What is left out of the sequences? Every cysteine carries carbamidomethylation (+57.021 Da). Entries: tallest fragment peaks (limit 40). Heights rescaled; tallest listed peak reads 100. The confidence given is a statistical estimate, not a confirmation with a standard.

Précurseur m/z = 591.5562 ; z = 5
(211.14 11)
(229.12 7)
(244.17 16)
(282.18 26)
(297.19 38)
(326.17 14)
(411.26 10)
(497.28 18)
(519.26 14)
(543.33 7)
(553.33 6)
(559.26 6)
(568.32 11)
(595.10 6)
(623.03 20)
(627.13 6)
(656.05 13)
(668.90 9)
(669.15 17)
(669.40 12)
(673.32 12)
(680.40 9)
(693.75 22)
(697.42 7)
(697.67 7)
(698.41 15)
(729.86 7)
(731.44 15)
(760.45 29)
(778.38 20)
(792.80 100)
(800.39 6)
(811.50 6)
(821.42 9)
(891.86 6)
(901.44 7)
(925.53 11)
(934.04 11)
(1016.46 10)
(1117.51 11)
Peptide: PALPAKPSLLVPVGPRPPRGPLAELPSAR, probability 0.90
Elemental formula: C136H229N39O34
Calculated mass: 2952.7389 Da
Precursor mass error: +1.9 ppm
Measured neutral mass: 2952.745 Da
Order not fixed by the main ion series: P1-L3, P4-K6, P12-R29
Ions assigned: 934.04 y18^2, 623.03 y18^3, 656.05 y19^3, 693.75 y20^3, 731.44 y21^3, 760.45 y22^3, 792.80 y23^3, 282.18 b3, 925.53 y18-NH3^2, 211.14 internal-LP, 297.19 internal-PAK, 411.26 internal-PSLL

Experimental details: The sample was sourced from Homo sapiens. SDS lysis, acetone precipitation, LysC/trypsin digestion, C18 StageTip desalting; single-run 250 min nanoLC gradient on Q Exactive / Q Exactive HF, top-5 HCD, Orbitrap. The sample: material: cell line; strain: OVCAR5. Peptides were produced with trypsin as the protease. Fragmentation | HCD.